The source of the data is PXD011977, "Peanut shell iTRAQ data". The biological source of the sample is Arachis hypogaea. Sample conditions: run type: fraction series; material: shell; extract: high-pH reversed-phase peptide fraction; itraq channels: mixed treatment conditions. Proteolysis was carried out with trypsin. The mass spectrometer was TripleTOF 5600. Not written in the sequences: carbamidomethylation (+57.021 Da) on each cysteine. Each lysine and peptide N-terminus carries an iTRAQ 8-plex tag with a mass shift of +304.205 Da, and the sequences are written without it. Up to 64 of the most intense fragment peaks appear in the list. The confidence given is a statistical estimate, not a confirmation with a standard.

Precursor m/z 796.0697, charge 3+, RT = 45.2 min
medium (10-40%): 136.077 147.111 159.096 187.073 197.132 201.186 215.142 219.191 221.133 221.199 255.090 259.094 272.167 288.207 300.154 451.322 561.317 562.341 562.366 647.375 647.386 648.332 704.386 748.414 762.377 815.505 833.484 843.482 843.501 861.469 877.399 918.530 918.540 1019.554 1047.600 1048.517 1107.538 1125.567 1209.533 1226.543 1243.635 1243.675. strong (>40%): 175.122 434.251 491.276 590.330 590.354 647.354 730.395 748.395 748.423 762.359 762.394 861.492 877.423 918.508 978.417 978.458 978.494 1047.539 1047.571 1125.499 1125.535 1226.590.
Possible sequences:
1. EGVGTLGELTFTDNSSWIR, 99%
Modified residues: only the fixed ones | Chemical formula: C98[13C]7H164N27[15N]O35 | Error: -10.3 ppm | Order not fixed by the main ion series: N14-S15, S16-W17
Peak assignments: 175.122 y(1) | 288.207 y(2) | 561.317 y(4) | 762.394 y(6) | 877.423 y(7) | 978.458 y(8) | 1125.535 y(9) | 1226.590 y(10) | 434.251 b(1) | 491.276 b(2) | 590.354 b(3) | 647.375 b(4) | 748.414 b(5) | 861.492 b(6) | 918.530 b(7) | 1047.571 b(8) | 1107.538 y(9)-H2O | 1209.533 y(10)-NH3 | 730.395 b(5)-H2O | 843.482 b(6)-H2O | 1243.675 b(10)-H2O | 562.341 a(3) | 187.073 int. GE | 215.142 int. TL | 159.096 W immonium